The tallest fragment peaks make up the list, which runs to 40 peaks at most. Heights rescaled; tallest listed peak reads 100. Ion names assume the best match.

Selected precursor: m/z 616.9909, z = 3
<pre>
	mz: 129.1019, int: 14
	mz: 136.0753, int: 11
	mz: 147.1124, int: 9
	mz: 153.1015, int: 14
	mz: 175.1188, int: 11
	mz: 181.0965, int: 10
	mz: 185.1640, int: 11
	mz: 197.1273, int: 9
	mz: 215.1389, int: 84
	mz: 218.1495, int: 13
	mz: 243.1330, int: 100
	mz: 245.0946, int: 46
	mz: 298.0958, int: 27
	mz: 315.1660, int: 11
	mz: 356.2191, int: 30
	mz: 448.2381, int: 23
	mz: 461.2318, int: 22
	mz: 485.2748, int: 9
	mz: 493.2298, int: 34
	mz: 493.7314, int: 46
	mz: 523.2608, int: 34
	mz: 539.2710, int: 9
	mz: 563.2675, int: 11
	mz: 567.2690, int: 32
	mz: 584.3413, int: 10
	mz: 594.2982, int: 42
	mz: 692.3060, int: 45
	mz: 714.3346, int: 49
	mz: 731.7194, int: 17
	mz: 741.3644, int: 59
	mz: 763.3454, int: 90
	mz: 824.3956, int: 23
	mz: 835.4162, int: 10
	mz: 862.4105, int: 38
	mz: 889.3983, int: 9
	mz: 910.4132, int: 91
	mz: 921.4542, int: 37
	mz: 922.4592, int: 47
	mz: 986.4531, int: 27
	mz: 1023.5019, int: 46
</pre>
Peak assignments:
| m/z | ion |
|---|---|
| 129.1019 | y1-H2O |
| 147.1124 | y1 |
| 215.1389 | a2 |
| 218.1495 | y2 |
| 243.1330 | b2 |
| 356.2191 | b3 |
| 448.2381 | y4 |
| 563.2675 | y5 |
| 584.3413 | int. LVEK(gg) |
| 692.3060 | y6 |
| 763.3454 | y7 |
| 910.4132 | y8 |
| 1023.5019 | y9 |
Rank 1: LELVEK(gg)LFAEDTEAK - 99%
Chemical formula: C82H133N19O29; Intensity explained: 45%; Cleavages seen: 10 of 14; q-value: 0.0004; Protein: Hypoxia-inducible factor 1-alpha (Hif1a, Q61221); Protein positions: 546-560; Protein's organism: Mus musculus
Likely interfering peptide: HC(cam)LGVFFPM(ox)FAYANR [z=3] - y1 175.1188, b2 298.0958, y4 523.2608, b5 567.2690, y5 594.2982, b6 714.3346, y6 741.3644

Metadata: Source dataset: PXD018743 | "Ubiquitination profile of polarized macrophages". Derived from Mus musculus. Experimental condition: material: macrophages; treatment: vehicle (PBS); extract: K-ε-GG ubiquitin remnant peptide enrichment. The protein sample was treated with trypsin for digestion. Fragmentation was carried out by HCD, with Q Exactive as the instrument.